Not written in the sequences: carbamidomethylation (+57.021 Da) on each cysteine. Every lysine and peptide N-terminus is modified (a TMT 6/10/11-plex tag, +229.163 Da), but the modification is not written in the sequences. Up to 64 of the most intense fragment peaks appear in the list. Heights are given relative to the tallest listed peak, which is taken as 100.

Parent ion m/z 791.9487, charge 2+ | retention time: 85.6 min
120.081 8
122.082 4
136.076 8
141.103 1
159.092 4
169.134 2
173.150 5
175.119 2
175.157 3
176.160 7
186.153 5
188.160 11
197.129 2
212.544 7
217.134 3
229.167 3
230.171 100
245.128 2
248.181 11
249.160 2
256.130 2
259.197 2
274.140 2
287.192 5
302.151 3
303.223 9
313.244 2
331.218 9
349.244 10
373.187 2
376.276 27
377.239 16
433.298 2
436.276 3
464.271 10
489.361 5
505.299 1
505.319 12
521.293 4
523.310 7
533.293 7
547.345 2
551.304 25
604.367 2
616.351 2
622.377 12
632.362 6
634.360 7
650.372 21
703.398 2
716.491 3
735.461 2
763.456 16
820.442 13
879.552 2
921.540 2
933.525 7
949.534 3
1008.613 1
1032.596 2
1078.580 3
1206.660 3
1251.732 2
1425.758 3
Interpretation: FSSVLWEEK (0.99)
Mods: only the fixed ones; Molecular formula: C69[13C]8H117N13[15N]2O20; Precursor mass error: +1.3 ppm; Matched intensity: 70%; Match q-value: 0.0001; Source protein: Dehydrogenase/reductase SDR family member 4 (Dhrs4, Q99LB2); Protein positions: 220-228; Neutral mass: 1581.883 Da; Order not shown by the fragments: none
Ion assignments: 376.276 y(1); 505.319 y(2); 634.360 y(3); 820.442 y(4); 933.525 y(5); 1032.596 y(6); 1206.660 y(8); 377.239 b(1); 464.271 b(2); 551.304 b(3); 650.372 b(4); 763.456 b(5); 949.534 b(6); 1078.580 b(7); 616.351 y(3)-H2O; 533.293 b(3)-H2O; 632.362 b(4)-H2O; 349.244 a(1); 436.276 a(2); 523.310 a(3); 622.377 a(4); 735.461 a(5); 921.540 a(6); 256.130 SSV-H2O internal; 274.140 SSV internal; 120.081 immonium F; 159.092 immonium W; 230.171 cleaved tag
Probably co-isolated: TPFGAYGGLLK [z=2] - 489.361 y(2); 703.398 b(5); 716.491 y(5); 879.552 y(6); 1251.732 y(10)

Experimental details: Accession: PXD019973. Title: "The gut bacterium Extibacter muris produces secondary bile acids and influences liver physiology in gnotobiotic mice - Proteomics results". The sample comes from Mus musculus. Experimental condition: material: liver. The digesting enzyme was trypsin. The mass spectrometer was Q Exactive HF.